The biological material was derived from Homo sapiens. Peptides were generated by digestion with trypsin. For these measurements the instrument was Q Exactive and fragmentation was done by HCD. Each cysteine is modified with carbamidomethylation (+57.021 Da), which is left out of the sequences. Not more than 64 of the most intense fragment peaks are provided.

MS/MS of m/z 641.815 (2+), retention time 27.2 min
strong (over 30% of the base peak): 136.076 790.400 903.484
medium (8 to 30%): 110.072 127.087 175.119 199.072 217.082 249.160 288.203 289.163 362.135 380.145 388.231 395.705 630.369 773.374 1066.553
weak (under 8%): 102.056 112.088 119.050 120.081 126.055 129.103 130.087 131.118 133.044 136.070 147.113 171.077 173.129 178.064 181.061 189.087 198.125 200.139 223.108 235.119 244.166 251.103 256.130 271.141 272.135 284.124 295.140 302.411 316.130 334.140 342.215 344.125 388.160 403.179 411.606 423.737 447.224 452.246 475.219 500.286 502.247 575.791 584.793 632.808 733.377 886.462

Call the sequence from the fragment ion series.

Converting the precursor at m/z 641.815 (2+) to neutral mass gives 1281.615 Da.

Series: y; read from: C-terminus; start: water plus a proton (19.018):
y1 175.119: +156.101 = R
y2 289.163: +114.044 = N
y3 388.231: +99.068 = V
y? 630.369: +242.138 = perhaps E + L/I, or K + N (order unknown)
y? 790.400: +160.031 = C(+57.02)
y? 903.484: +113.084 = L/I
y? 1066.553: +163.069 = Y
From: last y ion; to: whole peptide (MH+); difference: 216.07 = perhaps D + T, or E + S (order unknown)

The b-ion series, read from the N-terminus, with a start of 1.007 (one proton):
b2 217.082: +216.075 = perhaps D + T, or E + S (order unknown)
b3 380.145: +163.063 = Y

These steps get as far as <gap 216.075>YLC<gap 242.138>VNR, leaving the gaps open. Any L could be I.

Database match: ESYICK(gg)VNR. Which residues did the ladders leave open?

The gap of 216.075 is ES, calculated 216.075.
The gap of 242.138 is K(gg), calculated 242.138.
The peptide's calculated mass is 1281.614 Da.

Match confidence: almost certain, 99%
Peak identities: imm Y = 136.08, y5 = 790.40, y6 = 903.48, y4 = 630.37, y3 = 388.23, y2 = 289.16, b3-H2O = 362.14, y1 = 175.12, b2-H2O = 199.07, y5++ = 395.71, b2 = 217.08, y5-NH3 = 773.37, y7 = 1066.55, b3 = 380.15, a2 = 189.09, y6++ = 452.25, imm C(cam) = 133.04, SY-CO internal = 223.11, CK(gg)V internal = 502.25, SY internal = 251.10, b4-H2O = 475.22, K(gg)V internal = 342.22, a1 = 102.06, y2-NH3 = 272.14, imm R-NH3 = 112.09, CK(gg) internal = 403.18, y6-NH3 = 886.46, precursor-H2O++ = 632.81